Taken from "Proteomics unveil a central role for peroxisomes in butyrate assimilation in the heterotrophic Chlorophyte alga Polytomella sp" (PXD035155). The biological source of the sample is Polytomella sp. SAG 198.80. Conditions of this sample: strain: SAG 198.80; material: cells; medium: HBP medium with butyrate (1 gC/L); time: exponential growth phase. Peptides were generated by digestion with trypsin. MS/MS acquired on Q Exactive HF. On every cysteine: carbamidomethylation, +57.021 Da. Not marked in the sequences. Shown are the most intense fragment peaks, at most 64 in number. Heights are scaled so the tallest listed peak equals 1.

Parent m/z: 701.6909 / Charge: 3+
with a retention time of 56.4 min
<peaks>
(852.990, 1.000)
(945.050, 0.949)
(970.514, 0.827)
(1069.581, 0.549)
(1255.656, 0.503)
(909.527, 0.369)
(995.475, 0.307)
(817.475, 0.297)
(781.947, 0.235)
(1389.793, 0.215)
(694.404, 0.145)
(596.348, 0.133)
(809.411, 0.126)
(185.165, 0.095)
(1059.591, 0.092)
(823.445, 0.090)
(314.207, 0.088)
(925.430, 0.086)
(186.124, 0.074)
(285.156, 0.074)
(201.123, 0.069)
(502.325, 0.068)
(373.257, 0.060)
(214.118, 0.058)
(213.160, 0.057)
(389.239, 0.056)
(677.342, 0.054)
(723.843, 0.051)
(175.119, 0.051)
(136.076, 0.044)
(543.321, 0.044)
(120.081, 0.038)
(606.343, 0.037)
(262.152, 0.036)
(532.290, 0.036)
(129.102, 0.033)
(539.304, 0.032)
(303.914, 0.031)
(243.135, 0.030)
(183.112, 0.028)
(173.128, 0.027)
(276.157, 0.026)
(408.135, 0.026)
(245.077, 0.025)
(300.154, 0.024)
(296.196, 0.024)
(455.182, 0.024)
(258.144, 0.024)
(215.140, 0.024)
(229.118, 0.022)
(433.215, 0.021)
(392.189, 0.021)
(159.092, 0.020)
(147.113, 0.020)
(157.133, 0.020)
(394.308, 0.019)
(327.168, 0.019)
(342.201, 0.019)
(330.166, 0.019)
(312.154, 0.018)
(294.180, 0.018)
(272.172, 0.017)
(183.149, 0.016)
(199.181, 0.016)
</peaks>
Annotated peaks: {"y1 +K": 147.113, "y2 +F": 294.180, "y5 +RPF": 694.404, "y6 +E": 823.445, "y7 +F": 970.514, "y8 +V": 1069.581, "y9 +W": 1255.656, "b2 +VL": 213.160, "b3 +E": 342.201, "y1-H2O": 129.102, "a2": 185.165, "a3": 314.207, "internal FER": 433.215, "internal VFER": 532.290, "Imm-F": 120.081, "Imm-Y": 136.076, "Imm-W": 159.092}
Peptide matches:
1. VLEVEDYWVFERPFFK (confidence 99%)
Mass error: -0.2 ppm
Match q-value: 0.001
Protein match: Large ribosomal subunit protein mL45 (PPAR00522_LOCUS14007, A0A7S0YJB0)
Position in protein: 255-270